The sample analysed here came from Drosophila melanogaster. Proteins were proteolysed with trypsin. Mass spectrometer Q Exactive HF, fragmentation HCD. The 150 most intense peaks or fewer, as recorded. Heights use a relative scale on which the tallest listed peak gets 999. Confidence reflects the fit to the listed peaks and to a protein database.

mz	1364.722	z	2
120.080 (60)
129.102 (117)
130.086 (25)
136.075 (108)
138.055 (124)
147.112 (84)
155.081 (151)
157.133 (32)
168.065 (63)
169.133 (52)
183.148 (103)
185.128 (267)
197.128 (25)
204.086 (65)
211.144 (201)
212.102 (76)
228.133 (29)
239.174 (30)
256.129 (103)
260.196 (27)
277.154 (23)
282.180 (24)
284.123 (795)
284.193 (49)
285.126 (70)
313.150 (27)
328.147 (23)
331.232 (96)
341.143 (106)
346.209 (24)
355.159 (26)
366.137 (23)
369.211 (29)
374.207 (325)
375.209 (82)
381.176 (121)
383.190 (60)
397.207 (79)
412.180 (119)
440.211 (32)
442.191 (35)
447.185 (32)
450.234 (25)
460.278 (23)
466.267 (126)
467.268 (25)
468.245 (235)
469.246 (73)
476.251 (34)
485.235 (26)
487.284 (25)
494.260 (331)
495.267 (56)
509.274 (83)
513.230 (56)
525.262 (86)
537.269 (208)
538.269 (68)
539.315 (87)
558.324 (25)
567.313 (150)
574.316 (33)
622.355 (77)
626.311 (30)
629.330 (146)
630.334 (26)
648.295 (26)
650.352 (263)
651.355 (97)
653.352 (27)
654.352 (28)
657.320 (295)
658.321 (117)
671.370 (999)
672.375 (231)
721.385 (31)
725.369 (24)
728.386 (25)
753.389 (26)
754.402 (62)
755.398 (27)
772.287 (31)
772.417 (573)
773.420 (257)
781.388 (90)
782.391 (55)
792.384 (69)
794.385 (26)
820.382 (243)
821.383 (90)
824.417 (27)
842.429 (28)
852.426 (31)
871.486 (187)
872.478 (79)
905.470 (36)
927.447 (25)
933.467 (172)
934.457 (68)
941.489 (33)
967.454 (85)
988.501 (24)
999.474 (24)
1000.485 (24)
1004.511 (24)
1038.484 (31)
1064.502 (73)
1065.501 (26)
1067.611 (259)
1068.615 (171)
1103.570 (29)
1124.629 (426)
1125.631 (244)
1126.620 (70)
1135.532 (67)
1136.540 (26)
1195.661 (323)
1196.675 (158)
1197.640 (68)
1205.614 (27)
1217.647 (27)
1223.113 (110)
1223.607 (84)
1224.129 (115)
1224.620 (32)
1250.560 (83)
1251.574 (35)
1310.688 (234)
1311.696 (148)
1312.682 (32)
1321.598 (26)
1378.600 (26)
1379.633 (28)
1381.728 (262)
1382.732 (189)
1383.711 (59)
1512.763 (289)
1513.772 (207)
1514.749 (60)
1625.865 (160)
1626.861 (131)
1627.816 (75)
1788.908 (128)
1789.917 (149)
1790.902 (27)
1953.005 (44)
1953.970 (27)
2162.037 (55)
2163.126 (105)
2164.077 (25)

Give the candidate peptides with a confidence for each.
IAVPGEPLYYLMADAGPVVTPNEALK (0.99)

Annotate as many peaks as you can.
* 671.370 = y6
* 284.123 = internal PGE
* 772.417 = y7
* 1124.629 = y11
* 494.260 = internal PGEPL
* 374.207 = internal PLY
* 1195.661 = y12
* 657.320 = internal PGEPLY
* 1512.763 = y15
* 185.128 = b2
* 650.352 = internal PLYYL
* 1381.728 = y14
* 1067.611 = y10
* 773.420 = y7 iso1
* 1125.631 = y11 iso1
* 1310.688 = y13
* 672.375 = y6 iso1
* 537.269 = internal PLYY
* 1513.772 = y15 iso1
* 211.144 = internal PL
* 1382.732 = y14 iso1
* 871.486 = y8
* 1068.615 = y10 iso1
* 1625.865 = y16
* 155.081 = internal PG
* 567.313 = b6
* 1789.917 = y17 iso1
* 1311.696 = y13 iso1
* 1626.861 = y16 iso1
* 1788.908 = y17
* 381.176 = internal PGEP
* 412.180 = internal PNEA
* 658.321 = internal PGEPLY iso1
* 129.102 = y1-H2O
* 1223.113 = y23++
* 136.075 = imm Y
* 341.143 = internal PNE
* 183.148 = internal PL-CO
* 651.355 = internal PLYYL iso1
* 331.232 = y3
* 781.388 = internal PLYYLM
* 539.315 = a6
* 525.262 = internal PNEAL
* 1223.607 = y23++ iso1
* 147.112 = y1
* 375.209 = internal PLY iso1
* 397.207 = internal GEPL
* 212.102 = internal PN
* 285.126 = internal PGE iso1
* 538.269 = internal PLYY iso1
* 754.402 = y7-H2O
* 383.190 = internal VPGE
* 495.267 = internal PGEPL iso1
* 782.391 = internal PLYYLM iso1
* 169.133 = internal VP-CO
* 284.193 = b3
* 442.191 = internal TPNE
* 574.316 = y5
* 157.133 = a2
* 1103.570 = b10
* 654.352 = y6-NH3
* 653.352 = y6-H2O
* 260.196 = y2
* 313.150 = internal TPN
* 130.086 = y1-NH3
* 197.128 = internal VP
* 277.154 = internal LY
* 460.278 = y4